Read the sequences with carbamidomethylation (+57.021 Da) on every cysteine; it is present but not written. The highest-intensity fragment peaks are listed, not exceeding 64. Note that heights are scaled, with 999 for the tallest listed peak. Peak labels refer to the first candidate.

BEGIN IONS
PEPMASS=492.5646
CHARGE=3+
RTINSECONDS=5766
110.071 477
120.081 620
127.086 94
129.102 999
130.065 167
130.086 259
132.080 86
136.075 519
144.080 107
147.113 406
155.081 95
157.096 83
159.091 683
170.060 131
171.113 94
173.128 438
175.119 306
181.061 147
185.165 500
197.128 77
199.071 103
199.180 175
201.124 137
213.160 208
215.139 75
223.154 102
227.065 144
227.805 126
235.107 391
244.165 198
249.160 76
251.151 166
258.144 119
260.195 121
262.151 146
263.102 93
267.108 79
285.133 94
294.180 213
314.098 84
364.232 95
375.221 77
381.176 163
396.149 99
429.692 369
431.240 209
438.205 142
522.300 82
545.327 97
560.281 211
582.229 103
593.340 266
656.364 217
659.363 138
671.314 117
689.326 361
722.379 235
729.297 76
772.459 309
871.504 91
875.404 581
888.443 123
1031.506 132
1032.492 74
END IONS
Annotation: y1 at 147.113, y2 at 294.180, y3 at 431.240, y4 at 560.281, y5 at 689.326, y6 at 875.404, y6 2+ at 438.205, y1-H2O at 129.102, y1-NH3 at 130.086, y5-H2O at 671.314, y6-NH3 2+ at 429.692, b2-H2O at 227.065, b3-H2O at 314.098, int SLG at 258.144, int EEH at 396.149, int WEEH at 582.229, H immonium at 110.071, F immonium at 120.081, W immonium at 159.091
Best match: EDSLGVWEEHFK 99%
Chemical formula: C67H94N16O22
Monoisotopic mass: 1474.6729 Da
Backbone bonds with an ion: 6 of 11
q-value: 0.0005
Organism: Mus musculus
Measured neutral mass: 1474.672 Da
Order not fixed by the main ion series: E1-V6

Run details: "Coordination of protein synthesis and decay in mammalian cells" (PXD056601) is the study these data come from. Biological source: Mus musculus. The study asks how changes in global protein synthesis rates alter protein degradation and dilution rates in mammalian cells. It combines live-cell imaging and modelling with label-free proteomics of mouse fibroblasts (NIH/3T3) and mouse embryonic stem cells (CGR8) treated with cycloheximide or DMSO vehicle. Protease: trypsin. Acquisition details: instrument Orbitrap Exploris 480, fragmentation HCD.